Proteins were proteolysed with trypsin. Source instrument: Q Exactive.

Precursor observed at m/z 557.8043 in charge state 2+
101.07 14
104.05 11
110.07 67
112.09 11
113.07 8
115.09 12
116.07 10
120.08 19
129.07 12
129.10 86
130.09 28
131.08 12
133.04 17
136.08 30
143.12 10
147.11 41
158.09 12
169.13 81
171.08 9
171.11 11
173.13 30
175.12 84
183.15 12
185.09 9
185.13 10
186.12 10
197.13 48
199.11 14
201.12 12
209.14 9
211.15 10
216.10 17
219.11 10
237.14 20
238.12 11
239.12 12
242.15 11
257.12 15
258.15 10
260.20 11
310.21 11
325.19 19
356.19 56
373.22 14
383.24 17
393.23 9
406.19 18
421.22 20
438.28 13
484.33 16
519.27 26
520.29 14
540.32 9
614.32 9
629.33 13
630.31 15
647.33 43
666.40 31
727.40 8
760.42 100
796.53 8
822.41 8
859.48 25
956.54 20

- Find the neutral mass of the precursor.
  1113.594 Da, where the mass equals 2 times (m/z − 1.00728).

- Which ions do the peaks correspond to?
  y1	175.12
y3	406.19
y4	519.27
y5	647.33
y6	760.42
y7	859.48
y8	956.54
y1-NH3	158.09
y5-NH3	630.31
b3-H2O	238.12
a2	131.08
int(PVL)	310.21
imm Q	101.07
imm R-NH3	112.09
imm C(cam)	133.04

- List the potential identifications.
  1. ASPVLQLAC(+57.02)R: 0.99

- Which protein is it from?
  Glutamyl-tRNA synthetase (NCU11279, A7UWF6), residues 57 to 66.

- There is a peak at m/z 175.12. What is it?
  That peak, m/z 175.12, is y1: the last residue (R), charge 1+.